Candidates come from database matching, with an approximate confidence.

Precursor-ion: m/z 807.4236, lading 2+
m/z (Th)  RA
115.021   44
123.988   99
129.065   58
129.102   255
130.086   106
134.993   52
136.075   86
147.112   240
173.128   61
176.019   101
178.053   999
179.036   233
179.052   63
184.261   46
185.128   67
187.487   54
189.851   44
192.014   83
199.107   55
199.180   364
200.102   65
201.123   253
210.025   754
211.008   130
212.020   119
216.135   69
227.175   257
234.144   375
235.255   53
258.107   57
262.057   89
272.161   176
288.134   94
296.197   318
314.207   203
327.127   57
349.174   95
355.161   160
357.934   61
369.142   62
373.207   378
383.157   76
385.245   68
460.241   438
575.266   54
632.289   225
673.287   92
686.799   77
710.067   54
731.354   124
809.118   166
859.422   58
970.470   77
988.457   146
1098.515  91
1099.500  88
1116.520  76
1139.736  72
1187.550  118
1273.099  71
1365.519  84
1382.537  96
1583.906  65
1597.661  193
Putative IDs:
  ILSLAQEQVGN[+0.9840]SPEK - 0.99
Modifications: deamidation on N11 | Formula: C69H116N18O26 | Mass error: +1.1 ppm | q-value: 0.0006 | Measured neutral mass: 1612.833 Da
Peak identities: y(1)-H2O at 129.102; y(1)-NH3 at 130.086; y(1) at 147.112; a(2) at 199.180; b(2) at 227.175; internal-SLA at 272.161; b(3)-H2O at 296.197; b(3) at 314.207; y(3) at 373.207; internal-LSLA at 385.245; y(4) at 460.241; y(5) at 575.266; y(6) at 632.289; y(7) at 731.354; y(8) at 859.422; y(9) at 988.457; y(10)-H2O at 1098.515; y(10)-NH3 at 1099.500; y(10) at 1116.520; y(11) at 1187.550

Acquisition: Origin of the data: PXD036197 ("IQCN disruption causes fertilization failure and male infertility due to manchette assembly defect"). Taxonomy: Mus musculus. Conditions of this sample: strain: C57BL/6J; material: testis; time: 8 weeks of age; extract: calmodulin immunoprecipitation eluate. The digest was prepared with trypsin. Instrument: Q Exactive HF. The software merged each recognised isotope cluster into one peak at charge 1.